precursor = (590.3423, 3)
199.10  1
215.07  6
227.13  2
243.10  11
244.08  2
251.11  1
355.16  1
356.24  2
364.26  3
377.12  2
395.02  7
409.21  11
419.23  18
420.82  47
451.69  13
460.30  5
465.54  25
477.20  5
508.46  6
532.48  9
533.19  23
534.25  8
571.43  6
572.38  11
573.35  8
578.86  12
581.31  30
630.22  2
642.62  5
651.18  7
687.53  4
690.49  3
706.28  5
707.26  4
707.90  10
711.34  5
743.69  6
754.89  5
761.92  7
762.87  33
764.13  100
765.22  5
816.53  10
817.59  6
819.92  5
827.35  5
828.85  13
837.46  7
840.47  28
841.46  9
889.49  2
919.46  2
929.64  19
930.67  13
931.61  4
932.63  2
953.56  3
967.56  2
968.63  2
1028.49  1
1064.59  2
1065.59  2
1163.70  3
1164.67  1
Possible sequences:
  LELLHPIIPEQSTFK[Label:2H(4)], confident
Molecular formula: C83H129[2H]4N19O23
Bond coverage: 7 of 14
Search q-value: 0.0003
Species: Homo sapiens
Measured neutral mass: 1768.005 Da
Peak assignments:
- a2, 215.07
- b2, 243.10
- b3, 356.24
- b7^2, 409.21
- y7^2, 420.82
- b8^2, 465.54
- y8^2, 477.20
- y11^2, 651.18
- y12^2, 707.90
- y13^2, 764.13
- b7, 816.53
- b7 iso1, 817.59
- y14^2, 828.85
- y7, 840.47
- y7 iso1, 841.46
- b8, 929.64
- b8 iso1, 930.67
- y8, 953.56
- y10, 1163.70
- y10 iso1, 1164.67

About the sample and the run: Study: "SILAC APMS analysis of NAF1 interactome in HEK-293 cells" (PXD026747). The sample originates from Homo sapiens. Experimental condition: strain: Flp-In T-REx 293; material: cells; time: 3 h induction. Enzymatic digestion was performed using trypsin. Spectra were acquired on LTQ Orbitrap Elite. Fragment masses are of low resolution, good to about 0.5 m/z.